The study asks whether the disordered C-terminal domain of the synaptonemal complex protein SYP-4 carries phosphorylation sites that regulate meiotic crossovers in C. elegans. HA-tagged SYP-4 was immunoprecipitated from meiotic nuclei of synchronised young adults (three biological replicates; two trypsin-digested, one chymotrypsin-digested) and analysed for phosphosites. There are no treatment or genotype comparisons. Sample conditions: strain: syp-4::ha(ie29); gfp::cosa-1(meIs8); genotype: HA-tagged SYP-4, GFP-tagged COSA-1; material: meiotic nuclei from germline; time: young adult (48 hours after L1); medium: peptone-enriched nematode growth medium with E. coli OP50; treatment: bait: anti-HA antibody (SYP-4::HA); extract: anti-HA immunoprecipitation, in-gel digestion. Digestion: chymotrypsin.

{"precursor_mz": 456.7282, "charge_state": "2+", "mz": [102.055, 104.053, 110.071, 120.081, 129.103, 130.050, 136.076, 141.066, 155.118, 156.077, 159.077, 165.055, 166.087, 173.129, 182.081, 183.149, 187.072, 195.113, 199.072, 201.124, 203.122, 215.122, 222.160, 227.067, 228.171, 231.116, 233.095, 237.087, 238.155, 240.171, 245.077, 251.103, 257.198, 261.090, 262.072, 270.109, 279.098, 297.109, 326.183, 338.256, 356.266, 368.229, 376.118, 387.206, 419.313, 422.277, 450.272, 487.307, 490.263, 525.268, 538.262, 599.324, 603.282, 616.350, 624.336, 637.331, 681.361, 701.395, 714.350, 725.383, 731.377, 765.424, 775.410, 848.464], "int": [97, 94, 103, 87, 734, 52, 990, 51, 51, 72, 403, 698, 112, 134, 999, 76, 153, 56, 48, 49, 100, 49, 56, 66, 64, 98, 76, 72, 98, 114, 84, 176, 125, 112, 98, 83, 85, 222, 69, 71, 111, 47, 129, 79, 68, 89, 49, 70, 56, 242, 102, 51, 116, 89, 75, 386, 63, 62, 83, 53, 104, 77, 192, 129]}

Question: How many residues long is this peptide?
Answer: Length: 7 residues.

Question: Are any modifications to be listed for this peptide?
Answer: No reportable modification.

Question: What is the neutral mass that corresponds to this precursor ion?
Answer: 911.442 Da, the result of (m/z minus 1.00728) times 2.

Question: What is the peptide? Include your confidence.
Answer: KKVMEDY
Match confidence: confident, 98%

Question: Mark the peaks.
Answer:
y1 182.08
y2 297.11
b2 257.20
b3 356.27
b4 487.31
b5 616.35
b6 731.38
y2-H2O 279.10
b2-NH3 240.17
b3-H2O 338.26
b5-NH3 599.32
b6-NH3 714.35
int MED 376.12
immonium E 102.06
immonium M 104.05
immonium Y 136.08

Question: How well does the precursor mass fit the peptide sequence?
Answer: Using the theoretical m/z of 456.7284, one obtains an error of -0.4 ppm.